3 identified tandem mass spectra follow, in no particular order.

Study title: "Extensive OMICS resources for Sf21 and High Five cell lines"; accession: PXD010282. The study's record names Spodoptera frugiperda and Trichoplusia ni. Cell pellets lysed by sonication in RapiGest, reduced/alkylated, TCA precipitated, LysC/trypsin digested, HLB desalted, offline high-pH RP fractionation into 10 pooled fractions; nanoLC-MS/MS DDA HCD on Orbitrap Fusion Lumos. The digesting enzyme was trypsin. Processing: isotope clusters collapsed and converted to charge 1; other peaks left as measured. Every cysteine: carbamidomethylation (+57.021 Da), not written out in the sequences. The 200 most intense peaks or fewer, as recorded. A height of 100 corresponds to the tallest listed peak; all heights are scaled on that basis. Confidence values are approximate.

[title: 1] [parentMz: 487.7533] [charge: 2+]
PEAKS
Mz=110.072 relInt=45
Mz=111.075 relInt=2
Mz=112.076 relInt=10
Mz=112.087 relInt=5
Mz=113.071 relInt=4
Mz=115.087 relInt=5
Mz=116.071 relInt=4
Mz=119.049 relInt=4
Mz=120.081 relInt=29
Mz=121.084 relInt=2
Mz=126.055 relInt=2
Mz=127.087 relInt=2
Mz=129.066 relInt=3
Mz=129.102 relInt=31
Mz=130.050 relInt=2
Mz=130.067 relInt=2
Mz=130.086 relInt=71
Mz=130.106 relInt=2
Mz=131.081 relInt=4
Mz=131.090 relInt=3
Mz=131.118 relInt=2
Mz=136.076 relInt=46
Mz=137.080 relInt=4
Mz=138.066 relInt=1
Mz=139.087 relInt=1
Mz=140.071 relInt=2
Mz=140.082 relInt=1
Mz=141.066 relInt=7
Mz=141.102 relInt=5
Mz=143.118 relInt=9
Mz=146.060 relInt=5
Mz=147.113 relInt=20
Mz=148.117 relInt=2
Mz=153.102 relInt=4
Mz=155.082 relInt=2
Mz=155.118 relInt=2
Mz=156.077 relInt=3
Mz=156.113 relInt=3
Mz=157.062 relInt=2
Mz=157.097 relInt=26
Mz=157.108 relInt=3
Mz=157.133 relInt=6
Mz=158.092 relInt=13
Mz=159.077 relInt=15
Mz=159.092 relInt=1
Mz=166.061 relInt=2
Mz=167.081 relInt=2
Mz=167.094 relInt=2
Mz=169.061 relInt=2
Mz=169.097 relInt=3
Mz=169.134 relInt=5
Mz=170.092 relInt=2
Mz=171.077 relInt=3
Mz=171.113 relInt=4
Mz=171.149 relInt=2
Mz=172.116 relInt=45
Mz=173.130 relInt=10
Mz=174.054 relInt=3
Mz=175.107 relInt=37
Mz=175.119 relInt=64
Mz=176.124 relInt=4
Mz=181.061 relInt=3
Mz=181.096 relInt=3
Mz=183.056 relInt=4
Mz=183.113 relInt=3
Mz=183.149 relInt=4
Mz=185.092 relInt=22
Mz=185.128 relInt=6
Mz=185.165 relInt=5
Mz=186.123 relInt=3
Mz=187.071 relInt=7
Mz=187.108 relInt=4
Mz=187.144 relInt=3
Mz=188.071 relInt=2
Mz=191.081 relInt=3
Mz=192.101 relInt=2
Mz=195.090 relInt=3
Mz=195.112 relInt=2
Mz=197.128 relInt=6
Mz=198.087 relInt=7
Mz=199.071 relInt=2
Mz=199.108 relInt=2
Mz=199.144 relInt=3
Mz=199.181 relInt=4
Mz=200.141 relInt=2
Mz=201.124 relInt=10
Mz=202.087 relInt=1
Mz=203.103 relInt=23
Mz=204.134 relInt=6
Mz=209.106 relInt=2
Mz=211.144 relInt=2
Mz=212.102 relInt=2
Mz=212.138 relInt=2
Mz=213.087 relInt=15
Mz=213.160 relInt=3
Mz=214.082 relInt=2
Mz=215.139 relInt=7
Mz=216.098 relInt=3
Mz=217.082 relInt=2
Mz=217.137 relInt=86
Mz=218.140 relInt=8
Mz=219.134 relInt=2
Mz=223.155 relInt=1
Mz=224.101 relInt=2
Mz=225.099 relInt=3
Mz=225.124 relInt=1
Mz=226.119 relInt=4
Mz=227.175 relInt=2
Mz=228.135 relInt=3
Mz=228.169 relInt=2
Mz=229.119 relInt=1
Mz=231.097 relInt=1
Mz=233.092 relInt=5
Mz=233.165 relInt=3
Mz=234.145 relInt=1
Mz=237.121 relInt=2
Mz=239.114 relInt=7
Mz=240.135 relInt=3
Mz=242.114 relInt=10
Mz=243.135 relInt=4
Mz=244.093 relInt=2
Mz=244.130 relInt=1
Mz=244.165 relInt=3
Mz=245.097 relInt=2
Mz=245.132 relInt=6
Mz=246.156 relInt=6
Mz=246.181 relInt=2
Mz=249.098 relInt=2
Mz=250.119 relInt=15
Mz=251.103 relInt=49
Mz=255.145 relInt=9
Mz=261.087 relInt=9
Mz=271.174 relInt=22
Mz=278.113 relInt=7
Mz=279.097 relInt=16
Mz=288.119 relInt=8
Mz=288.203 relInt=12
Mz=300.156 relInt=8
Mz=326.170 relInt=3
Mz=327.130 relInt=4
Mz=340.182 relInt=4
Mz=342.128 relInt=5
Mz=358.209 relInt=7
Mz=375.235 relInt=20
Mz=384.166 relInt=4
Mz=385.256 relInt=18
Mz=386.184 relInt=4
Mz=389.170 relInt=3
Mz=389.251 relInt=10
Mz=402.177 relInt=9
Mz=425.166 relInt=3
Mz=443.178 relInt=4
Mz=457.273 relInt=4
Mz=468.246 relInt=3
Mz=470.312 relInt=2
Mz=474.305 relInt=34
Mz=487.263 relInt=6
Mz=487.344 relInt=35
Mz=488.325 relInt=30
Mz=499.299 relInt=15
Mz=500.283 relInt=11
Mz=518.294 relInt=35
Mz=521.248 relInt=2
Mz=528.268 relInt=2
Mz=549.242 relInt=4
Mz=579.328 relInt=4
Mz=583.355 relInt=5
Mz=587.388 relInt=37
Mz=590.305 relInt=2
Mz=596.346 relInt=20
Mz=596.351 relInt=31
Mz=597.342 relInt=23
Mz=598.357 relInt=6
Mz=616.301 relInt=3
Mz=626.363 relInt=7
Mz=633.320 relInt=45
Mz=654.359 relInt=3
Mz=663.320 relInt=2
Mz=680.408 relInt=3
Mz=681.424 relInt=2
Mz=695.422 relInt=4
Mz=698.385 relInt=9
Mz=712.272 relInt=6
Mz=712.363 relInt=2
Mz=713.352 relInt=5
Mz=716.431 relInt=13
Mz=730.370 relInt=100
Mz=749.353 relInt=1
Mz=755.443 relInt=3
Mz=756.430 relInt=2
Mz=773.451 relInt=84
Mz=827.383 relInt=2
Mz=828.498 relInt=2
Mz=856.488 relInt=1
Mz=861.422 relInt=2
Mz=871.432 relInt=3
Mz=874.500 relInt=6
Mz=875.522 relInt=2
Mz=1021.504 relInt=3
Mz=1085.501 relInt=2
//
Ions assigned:
  112.087 immonium R-NH3
  157.108 y1-H2O
  158.092 y1-NH3
  175.119 y1
  176.124 y1 iso1
  217.137 a2
  218.140 a2 iso1
  245.132 b2
  271.174 y2-NH3
  288.203 y2
  326.170 int(IPD)
  342.128 int(PDE)
  389.251 y3
  443.178 int(PDET)
  500.283 y4-H2O
  518.294 y4
  633.320 y5
  712.363 y6-H2O
  713.352 y6-NH3
  730.370 y6
Assignment: MIPDETLR, 0.99
Theoretical neutral mass: 973.4903 Da
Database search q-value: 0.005
Precursor neutral mass: 973.492 Da

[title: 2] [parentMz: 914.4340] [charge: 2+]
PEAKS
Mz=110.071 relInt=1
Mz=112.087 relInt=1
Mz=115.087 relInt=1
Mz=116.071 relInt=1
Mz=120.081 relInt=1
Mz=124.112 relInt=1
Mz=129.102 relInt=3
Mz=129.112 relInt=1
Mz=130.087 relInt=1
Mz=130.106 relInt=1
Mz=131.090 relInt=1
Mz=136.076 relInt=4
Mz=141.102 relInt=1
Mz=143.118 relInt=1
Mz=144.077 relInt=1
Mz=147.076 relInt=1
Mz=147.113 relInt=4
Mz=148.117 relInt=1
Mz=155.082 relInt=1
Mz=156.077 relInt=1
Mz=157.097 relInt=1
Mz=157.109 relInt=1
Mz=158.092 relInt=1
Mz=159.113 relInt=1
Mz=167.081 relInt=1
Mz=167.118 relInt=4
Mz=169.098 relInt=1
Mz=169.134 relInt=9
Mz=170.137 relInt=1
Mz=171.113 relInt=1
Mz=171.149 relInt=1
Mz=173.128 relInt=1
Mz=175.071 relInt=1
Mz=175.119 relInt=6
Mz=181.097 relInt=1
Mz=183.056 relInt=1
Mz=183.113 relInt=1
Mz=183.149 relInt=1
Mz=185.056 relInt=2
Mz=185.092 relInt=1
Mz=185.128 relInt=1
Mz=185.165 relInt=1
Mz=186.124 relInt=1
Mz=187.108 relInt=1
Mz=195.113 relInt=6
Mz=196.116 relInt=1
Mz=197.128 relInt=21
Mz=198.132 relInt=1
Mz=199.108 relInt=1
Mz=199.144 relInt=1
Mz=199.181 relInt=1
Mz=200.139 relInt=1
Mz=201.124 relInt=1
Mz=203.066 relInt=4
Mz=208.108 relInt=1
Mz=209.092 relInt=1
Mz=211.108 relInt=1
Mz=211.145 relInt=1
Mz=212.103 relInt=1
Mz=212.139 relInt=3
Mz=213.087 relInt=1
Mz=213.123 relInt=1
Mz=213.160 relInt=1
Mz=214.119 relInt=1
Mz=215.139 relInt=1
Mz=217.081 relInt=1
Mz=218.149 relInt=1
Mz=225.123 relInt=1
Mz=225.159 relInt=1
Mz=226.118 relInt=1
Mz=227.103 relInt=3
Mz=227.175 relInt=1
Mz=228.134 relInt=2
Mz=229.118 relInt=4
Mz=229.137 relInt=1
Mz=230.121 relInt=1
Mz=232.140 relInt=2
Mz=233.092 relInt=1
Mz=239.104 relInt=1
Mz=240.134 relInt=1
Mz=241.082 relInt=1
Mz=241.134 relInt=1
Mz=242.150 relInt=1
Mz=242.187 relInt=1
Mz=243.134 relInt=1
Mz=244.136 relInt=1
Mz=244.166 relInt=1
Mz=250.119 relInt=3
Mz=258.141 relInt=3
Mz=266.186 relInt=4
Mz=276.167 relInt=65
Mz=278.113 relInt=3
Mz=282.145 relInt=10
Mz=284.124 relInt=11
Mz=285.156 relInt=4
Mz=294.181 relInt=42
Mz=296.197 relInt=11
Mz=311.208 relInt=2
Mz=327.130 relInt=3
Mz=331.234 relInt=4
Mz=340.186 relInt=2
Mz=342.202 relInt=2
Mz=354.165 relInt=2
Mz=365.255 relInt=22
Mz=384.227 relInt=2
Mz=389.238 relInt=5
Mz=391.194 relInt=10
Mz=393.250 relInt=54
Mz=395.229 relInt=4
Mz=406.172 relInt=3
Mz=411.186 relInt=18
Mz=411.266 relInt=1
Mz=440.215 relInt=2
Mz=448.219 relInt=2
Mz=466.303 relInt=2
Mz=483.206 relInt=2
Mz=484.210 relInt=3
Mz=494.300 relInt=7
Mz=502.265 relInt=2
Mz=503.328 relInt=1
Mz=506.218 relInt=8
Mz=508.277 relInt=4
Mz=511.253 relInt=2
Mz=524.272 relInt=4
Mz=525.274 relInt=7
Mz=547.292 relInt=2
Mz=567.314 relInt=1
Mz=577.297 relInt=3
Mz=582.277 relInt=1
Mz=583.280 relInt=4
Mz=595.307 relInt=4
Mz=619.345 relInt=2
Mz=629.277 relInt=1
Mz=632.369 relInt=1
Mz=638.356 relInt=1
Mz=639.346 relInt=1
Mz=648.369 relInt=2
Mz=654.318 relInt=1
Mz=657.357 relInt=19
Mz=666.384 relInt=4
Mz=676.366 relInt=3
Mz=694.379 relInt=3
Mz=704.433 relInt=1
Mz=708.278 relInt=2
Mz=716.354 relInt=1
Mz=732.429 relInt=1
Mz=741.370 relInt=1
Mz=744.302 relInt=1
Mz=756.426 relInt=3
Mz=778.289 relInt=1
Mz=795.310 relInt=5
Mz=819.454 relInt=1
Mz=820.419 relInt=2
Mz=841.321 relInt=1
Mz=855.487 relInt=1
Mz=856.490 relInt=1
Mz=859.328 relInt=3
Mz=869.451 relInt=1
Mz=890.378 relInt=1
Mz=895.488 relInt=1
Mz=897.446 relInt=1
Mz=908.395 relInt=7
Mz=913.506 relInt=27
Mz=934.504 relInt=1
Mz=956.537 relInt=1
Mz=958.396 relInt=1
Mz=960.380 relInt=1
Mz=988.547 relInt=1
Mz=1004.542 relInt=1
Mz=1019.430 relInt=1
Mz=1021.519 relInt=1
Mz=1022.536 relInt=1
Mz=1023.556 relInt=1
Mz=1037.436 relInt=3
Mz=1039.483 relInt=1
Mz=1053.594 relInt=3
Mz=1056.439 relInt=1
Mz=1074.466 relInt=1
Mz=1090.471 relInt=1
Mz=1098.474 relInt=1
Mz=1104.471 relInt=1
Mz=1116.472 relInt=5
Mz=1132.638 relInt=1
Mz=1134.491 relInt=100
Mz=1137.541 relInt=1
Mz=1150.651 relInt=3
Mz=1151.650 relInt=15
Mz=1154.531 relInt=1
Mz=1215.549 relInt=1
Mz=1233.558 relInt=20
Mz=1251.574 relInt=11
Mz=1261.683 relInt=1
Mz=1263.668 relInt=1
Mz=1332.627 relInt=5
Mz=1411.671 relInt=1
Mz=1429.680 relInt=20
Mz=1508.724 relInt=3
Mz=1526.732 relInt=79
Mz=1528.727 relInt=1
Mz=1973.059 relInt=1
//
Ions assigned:
  112.087 immonium R-NH3
  129.112 immonium R
  157.109 y1-H2O
  158.092 y1-NH3
  159.113 int(SV-CO)
  167.118 int(PP-CO)
  169.098 int(SV-H2O)
  169.134 int(VP-CO)
  170.137 int(VP-CO) iso1
  171.149 int(VV-CO)
  173.128 int(LS-CO)
  175.071 a2
  175.119 y1
  183.113 int(LS-H2O)
  185.056 b2-H2O
  187.108 int(SV)
  195.113 int(PP)
  196.116 int(PP) iso1
  197.128 int(VP)
  198.132 int(VP) iso1
  199.108 int(PE-CO)
  199.144 int(VV)
  201.124 int(LS)
  203.066 b2
  209.092 int(PE-H2O)
  215.139 int(EL-CO)
  217.081 int(DT)
  225.123 int(EL-H2O)
  227.103 int(PE)
  243.134 int(EL)
  244.136 int(EL) iso1
  276.167 y2
  284.124 b3-H2O
  294.181 int(VPP)
  296.197 int(PVV)
  340.186 int(PEL)
  391.194 y3
  393.250 int(VPPV)
  506.218 y4
  567.314 a6
  577.297 b6-H2O
  595.307 b6
  619.345 int(PPVVPE)
  629.277 int(PELSSD)
  666.384 a7
  676.366 b7-H2O
  694.379 b7
  708.278 y6
  778.289 y7-NH3
  795.310 y7
  890.378 y8-H2O
  908.395 y8
  1019.430 y9-H2O
  1037.436 y9
  1116.472 y10-H2O
  1134.491 y10
  1215.549 y11-H2O
  1233.558 y11
  1332.627 y12
  1411.671 y13-H2O
  1429.680 y13
  1508.724 y14-H2O
  1526.732 y14
Assignment: DSVPPVVPELSSDDDTR, 0.99
Theoretical neutral mass: 1826.8534 Da
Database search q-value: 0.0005
Precursor neutral mass: 1826.853 Da

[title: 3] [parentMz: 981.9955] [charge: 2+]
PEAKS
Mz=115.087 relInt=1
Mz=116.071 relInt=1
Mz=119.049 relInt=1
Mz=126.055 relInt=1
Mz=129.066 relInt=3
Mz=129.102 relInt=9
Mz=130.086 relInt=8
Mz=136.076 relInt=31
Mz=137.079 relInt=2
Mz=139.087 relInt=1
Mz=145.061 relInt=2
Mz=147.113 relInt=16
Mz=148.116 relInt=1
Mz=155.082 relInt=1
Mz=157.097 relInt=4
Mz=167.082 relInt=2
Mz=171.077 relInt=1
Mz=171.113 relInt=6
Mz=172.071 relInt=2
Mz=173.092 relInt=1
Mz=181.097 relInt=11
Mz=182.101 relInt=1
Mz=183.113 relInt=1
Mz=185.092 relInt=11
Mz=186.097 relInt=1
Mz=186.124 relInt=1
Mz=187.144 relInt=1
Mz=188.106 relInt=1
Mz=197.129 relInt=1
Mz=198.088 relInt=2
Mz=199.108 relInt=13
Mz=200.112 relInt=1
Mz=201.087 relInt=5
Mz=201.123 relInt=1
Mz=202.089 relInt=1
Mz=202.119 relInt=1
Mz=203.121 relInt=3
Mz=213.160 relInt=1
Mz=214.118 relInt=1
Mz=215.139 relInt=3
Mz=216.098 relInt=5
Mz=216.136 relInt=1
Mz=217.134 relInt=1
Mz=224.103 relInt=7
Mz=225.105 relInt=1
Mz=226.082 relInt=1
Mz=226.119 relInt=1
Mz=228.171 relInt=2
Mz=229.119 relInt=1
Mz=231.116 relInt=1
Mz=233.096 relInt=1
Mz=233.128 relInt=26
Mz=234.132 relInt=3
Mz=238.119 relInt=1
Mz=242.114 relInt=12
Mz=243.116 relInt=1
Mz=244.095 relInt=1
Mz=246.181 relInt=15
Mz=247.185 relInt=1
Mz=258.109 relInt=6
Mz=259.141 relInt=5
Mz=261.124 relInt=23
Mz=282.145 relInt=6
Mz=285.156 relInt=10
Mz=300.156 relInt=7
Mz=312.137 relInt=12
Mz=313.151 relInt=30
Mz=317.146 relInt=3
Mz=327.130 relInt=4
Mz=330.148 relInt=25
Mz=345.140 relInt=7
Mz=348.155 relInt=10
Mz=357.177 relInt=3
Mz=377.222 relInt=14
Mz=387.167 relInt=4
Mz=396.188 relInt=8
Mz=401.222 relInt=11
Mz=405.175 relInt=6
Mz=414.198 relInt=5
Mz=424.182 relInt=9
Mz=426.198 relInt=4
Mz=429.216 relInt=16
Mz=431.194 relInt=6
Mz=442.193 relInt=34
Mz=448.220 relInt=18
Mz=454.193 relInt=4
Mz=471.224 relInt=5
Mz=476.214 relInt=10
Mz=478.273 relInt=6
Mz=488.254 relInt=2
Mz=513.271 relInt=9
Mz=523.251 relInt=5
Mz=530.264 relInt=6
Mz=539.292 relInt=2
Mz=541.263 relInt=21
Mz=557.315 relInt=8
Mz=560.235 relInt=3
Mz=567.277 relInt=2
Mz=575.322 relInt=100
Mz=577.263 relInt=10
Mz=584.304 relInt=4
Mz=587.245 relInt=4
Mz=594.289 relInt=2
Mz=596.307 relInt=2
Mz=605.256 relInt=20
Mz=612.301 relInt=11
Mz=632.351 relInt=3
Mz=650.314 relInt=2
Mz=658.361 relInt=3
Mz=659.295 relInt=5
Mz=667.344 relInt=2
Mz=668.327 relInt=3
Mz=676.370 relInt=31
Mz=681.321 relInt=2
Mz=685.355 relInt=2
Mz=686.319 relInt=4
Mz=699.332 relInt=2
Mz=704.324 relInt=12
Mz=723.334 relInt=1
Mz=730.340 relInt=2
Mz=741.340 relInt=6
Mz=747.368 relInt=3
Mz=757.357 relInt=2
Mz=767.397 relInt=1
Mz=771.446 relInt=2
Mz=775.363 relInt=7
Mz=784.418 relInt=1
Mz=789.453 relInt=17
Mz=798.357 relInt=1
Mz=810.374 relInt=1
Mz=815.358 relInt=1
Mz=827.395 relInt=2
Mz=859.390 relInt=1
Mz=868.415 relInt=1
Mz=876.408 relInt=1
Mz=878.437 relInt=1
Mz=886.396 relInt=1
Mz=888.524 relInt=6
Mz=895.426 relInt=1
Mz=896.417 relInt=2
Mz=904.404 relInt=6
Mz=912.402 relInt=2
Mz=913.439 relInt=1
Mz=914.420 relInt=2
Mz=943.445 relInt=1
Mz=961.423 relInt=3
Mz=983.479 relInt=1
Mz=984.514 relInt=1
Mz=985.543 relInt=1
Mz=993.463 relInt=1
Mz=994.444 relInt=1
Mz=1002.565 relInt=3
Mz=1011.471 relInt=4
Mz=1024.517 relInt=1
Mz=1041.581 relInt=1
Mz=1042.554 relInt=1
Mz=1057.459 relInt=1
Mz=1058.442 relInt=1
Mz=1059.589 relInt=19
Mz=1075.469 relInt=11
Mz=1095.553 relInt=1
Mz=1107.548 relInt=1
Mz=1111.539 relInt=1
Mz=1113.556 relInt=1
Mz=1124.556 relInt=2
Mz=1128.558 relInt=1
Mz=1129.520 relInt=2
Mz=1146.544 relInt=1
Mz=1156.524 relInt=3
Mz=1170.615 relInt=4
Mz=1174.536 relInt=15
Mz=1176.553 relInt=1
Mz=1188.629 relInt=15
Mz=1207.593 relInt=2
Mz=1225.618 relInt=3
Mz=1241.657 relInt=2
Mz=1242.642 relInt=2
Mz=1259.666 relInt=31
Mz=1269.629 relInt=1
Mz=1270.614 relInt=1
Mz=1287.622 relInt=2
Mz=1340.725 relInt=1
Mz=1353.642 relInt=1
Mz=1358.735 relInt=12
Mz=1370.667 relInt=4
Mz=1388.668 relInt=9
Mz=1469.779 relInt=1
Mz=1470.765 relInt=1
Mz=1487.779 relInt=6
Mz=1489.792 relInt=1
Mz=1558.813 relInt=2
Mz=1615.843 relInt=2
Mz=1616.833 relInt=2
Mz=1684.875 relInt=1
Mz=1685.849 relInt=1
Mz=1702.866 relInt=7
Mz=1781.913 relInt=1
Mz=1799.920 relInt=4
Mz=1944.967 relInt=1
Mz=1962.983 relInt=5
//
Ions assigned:
  129.066 int(GA)
  129.102 y1-H2O
  130.086 y1-NH3
  136.076 immonium Y
  137.079 immonium Y iso1
  145.061 int(SG)
  147.113 y1
  148.116 y1 iso1
  157.097 int(PS-CO)
  167.082 int(PS-H2O)
  171.113 int(VA)
  172.071 int(GN)
  173.092 int(AE-CO)
  181.097 int(TP-H2O)
  182.101 int(TP-H2O) iso1
  185.092 int(PS)
  186.097 int(PS) iso1
  186.124 int(NV-CO)
  187.144 int(LT-CO)
  197.129 int(LT-H2O)
  198.088 int(SGA-H2O)
  199.108 int(TP)
  200.112 int(TP) iso1
  201.087 int(AE)
  201.123 int(EV-CO)
  202.089 int(AE) iso1
  203.121 int(MV-CO)
  213.160 int(VL)
  214.118 int(NV)
  215.139 int(LT)
  216.098 int(SGA)
  224.103 int(PSG-H2O)
  225.105 int(PSG-H2O) iso1
  228.171 y2-H2O
  229.119 int(EV)
  231.116 int(MV)
  233.096 int(TM)
  233.128 a2
  234.132 a2 iso1
  242.114 int(PSG)
  243.116 int(PSG) iso1
  246.181 y2
  247.185 y2 iso1
  258.109 int(GAE)
  261.124 b2
  282.145 int(AEV-H2O)
  300.156 int(AEV)
  313.151 int(PSGA)
  330.148 b3-H2O
  345.140 int(SGAE)
  348.155 b3
  357.177 int(GAEV)
  377.222 y3
  387.167 b4-H2O
  405.175 b4
  429.216 int(PTMV)
  431.194 int(TPTM)
  442.193 int(PSGAE)
  448.220 a5
  476.214 b5
  478.273 y4
  541.263 int(PSGAEV)
  557.315 y5-H2O
  575.322 y5
  577.263 a6
  587.245 b6-H2O
  605.256 b6
  658.361 y6-H2O
  676.370 y6
  686.319 b7-H2O
  704.324 b7
  747.368 a8
  757.357 b8-H2O
  771.446 y7-H2O
  775.363 b8
  789.453 y7
  876.408 a9
  886.396 b9-H2O
  888.524 y8
  904.404 b9
  961.423 b10
  985.543 y9-NH3
  1002.565 y9
  1041.581 y10-H2O
  1042.554 y10-NH3
  1057.459 b11-H2O
  1058.442 b11-NH3
  1059.589 y10
  1075.469 b11
  1146.544 a12
  1156.524 b12-H2O
  1170.615 y11-H2O
  1174.536 b12
  1188.629 y11
  1241.657 y12-H2O
  1242.642 y12-NH3
  1259.666 y12
  1287.622 b13
  1340.725 y13-H2O
  1358.735 y13
  1370.667 b14-H2O
  1388.668 b14
  1469.779 y14-H2O
  1487.779 y14
  1558.813 y15
  1615.843 y16
  1616.833 y16 iso1
  1685.849 y17-NH3
  1702.866 y17
  1781.913 y18-H2O
  1799.920 y18
  1962.983 parent
Assignment: YPSGAEVAEGNVLTPTMVK, 0.99
Theoretical neutral mass: 1961.9768 Da
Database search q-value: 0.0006
Source protein: Protein D2 isoform X1 (LOC118274890, A0A2H1X2Y7)
Residues: 57-75
Precursor neutral mass: 1961.976 Da